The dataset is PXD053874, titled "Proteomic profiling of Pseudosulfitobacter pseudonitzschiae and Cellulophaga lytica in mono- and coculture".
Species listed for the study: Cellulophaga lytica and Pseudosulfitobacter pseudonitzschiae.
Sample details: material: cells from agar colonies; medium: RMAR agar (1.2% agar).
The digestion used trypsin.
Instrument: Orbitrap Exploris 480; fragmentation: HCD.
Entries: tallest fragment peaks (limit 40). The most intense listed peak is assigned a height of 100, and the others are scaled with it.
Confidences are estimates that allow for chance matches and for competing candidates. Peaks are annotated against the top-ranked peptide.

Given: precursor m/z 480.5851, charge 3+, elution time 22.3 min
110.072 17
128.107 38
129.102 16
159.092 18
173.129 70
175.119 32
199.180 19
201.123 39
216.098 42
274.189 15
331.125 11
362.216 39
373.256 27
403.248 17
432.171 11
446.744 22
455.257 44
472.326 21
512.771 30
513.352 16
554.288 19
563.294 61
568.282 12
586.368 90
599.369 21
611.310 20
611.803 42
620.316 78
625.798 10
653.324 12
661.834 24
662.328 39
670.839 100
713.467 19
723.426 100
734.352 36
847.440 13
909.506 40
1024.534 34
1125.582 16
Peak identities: 110.072 [immonium H], 159.092 [immonium W], 173.129 [a2], 175.119 [y1], 201.123 [b2], 216.098 [TN internal], 274.189 [y2], 331.125 [NTD internal], 362.216 [y6++], 373.256 [y3], 432.171 [TNTD internal], 446.744 [y7-NH3++], 455.257 [y7++], 472.326 [y4], 512.771 [y8++], 554.288 [y9-H2O++], 563.294 [y9++], 586.368 [y5], 611.310 [y10-H2O++], 611.803 [y10-NH3++], 620.316 [y10++], 661.834 [y11-H2O++], 662.328 [y11-NH3++], 670.839 [y11++], 723.426 [y6], 909.506 [y7], 1024.534 [y8], 1125.582 [y9]
Interpretation: VTNTDWHNVVVR (near certain, 99%)
Chemical formula: C63H98N20O19 | Monoisotopic mass: 1438.7317 Da | Bond coverage: 11 of 11 | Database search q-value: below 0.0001 | Source protein: Single-stranded DNA-binding protein (Celly_1026, F0RE93) | Measured neutral mass: 1438.733 Da | Stretches of unproven order: none
Probably mixed in: VRFPVQTVIRPK, 3+, precursor 480.63. Ions: 403.248 [b3], 513.352 [y4], 599.369 [b5], 713.467 [y6]